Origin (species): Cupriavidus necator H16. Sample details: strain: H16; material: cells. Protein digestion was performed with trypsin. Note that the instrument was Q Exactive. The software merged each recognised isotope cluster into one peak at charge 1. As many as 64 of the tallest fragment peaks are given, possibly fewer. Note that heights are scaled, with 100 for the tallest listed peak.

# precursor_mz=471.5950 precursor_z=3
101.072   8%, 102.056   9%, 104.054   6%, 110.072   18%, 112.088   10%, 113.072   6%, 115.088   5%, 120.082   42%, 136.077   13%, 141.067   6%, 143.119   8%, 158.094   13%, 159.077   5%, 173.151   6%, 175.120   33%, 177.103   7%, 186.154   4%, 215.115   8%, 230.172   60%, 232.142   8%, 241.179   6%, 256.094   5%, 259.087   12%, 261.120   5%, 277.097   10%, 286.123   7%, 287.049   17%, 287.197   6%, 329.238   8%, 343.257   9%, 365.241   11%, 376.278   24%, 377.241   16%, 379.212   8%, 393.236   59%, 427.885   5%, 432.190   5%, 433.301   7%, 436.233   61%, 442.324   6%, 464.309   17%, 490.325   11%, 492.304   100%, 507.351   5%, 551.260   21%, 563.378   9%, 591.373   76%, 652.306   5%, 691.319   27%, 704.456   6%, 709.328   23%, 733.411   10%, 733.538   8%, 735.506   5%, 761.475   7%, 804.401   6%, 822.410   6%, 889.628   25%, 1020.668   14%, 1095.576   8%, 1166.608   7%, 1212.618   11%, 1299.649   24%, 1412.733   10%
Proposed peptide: [TMT6plex]-YVVLGTDGFGR (confidence 99%)
Molecular formula: C62[13C]4H102N15[15N]O18
Calculated monoisotopic mass: 1411.7663 Da
Precursor mass error: -2.2 ppm
Explained intensity: 64%
Cleavages seen: 10 of 10
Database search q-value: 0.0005
Protein: Pyruvate dehydrogenase E1 component (pdhA, Q59097)
Location: 829-839
Organism: Cupriavidus necator
Measured neutral mass: 1411.763 Da
Identified fragments:
175.120 → y1
232.142 → y2
379.212 → y3
436.233 → y4
551.260 → y5
652.306 → y6
709.328 → y7
822.410 → y8
393.236 → b1
492.304 → b2
591.373 → b3
704.456 → b4
761.475 → b5
158.094 → y1-NH3
215.115 → y2-NH3
691.319 → y7-H2O
804.401 → y8-H2O
365.241 → a1
464.309 → a2
563.378 → a3
141.067 → int(GT-H2O)
159.077 → int(GT)
112.088 → imm R-NH3
120.082 → imm F
136.077 → imm Y
230.172 → cleaved tag